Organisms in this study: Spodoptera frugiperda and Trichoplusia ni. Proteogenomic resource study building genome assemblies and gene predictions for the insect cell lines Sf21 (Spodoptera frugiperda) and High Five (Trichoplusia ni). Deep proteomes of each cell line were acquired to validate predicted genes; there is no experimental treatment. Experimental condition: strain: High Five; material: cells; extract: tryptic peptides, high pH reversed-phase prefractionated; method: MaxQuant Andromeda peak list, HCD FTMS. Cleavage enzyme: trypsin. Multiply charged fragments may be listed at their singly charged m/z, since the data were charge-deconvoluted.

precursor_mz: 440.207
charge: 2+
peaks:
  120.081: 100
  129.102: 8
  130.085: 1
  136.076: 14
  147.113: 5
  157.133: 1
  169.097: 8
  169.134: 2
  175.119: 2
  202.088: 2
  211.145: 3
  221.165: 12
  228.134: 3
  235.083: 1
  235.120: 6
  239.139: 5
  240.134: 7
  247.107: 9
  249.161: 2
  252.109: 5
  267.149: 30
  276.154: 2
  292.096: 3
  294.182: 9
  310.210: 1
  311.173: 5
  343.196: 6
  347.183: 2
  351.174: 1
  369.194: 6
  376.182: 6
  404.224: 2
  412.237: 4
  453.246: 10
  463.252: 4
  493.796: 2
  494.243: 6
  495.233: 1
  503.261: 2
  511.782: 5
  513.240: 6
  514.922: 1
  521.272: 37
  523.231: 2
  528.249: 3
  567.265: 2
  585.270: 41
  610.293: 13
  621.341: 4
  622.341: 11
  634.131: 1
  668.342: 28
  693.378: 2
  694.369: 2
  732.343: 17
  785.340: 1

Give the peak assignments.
[(147.113, "y1"), (294.182, "y2"), (528.249, "y4"), (585.270, "y5"), (732.343, "y6"), (129.102, "y1-H2O"), (130.085, "y1-NH3"), (521.272, "y5-CH4SO"), (567.265, "y5-H2O"), (668.342, "y6-CH4SO"), (267.149, "a2"), (292.096, "GSM[Oxidation] internal"), (120.081, "imm. F")]

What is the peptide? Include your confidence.
  FFGSM[Oxidation]FK	confident

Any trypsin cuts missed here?
It has none.

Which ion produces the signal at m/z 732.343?
The ion y6 accounts for m/z 732.343: the last 6 residues (FGSMFK), charge 1+.

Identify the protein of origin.
Vesicle transport protein (SFRICE_034472, A0A2H1WCP2, Spodoptera frugiperda), residues 264 to 270 (other genes whose proteins hold it: 2).